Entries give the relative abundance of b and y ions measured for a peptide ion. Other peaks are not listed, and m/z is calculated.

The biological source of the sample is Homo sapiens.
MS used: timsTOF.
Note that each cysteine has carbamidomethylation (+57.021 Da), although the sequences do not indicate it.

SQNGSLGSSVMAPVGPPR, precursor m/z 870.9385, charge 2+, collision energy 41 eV
1154.599 0.545 y12
1010.545 0.697 y10
622.367 0.697 y6
426.246 0.864 y4
369.224 1.000 y3

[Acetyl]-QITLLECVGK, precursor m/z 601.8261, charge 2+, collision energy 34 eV
1056.539 0.156 b9
999.518 1.000 b8
818.444 0.251 y7
740.419 0.175 b6
705.360 0.135 y6
611.376 0.033 b5
592.276 0.298 y5
463.233 0.276 y4
303.203 0.778 y3
284.160 0.255 b2

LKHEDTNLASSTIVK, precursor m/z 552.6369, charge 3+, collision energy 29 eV
1022.527 0.174 b9
951.489 0.171 b8
932.541 0.272 y9
838.405 0.282 b7
818.498 0.133 y8
755.399 0.234 b14++
724.362 0.218 b6
705.414 1.000 y7
634.377 0.320 y6
598.799 0.250 b11++
555.283 0.389 b10++
547.345 0.234 y5
511.767 0.212 b9++
508.288 0.266 b4
476.248 0.171 b8++
419.706 0.155 b7++

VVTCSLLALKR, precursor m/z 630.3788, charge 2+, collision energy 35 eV
1061.614 0.359 y9
960.566 0.323 y8
957.544 0.166 b9
800.535 0.217 y7
773.423 0.452 b7
713.503 0.401 y6
600.419 0.489 y5
487.335 1.000 y4
416.298 0.194 y3
303.214 0.346 y2

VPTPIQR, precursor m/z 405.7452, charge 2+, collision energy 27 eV
711.415 0.388 y6
614.362 0.219 y5
513.314 1.000 y4
416.262 0.302 y3
303.178 0.142 y2